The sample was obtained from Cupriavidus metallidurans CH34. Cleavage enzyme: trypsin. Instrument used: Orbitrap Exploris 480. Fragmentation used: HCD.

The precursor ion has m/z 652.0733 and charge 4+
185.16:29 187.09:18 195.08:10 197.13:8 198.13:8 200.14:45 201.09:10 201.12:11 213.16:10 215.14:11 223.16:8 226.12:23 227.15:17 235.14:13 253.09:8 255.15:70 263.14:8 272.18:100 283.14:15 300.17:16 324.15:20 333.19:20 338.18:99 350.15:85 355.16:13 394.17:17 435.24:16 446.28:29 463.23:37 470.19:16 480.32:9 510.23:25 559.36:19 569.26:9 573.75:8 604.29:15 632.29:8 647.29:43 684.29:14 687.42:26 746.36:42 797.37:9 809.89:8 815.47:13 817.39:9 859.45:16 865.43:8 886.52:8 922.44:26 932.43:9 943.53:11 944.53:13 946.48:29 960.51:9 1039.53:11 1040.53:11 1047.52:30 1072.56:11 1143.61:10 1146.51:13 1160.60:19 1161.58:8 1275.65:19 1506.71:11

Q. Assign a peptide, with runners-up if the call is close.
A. WLPDHIPQEDVDLTSIVHGDYR
Reliability: almost certain, 99%

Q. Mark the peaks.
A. 338.18 -> y2; 510.23 -> y4; 647.29 -> y5; 324.15 -> y5++; 746.36 -> y6; 946.48 -> y8; 1047.52 -> y9; 1160.60 -> y10; 809.89 -> y14++; 922.44 -> y16++; 300.17 -> b2; 859.45 -> b7; 272.18 -> a2; 350.15 -> internal PDH; 355.16 -> internal PQE; 463.23 -> internal LPDH; 470.19 -> internal PQED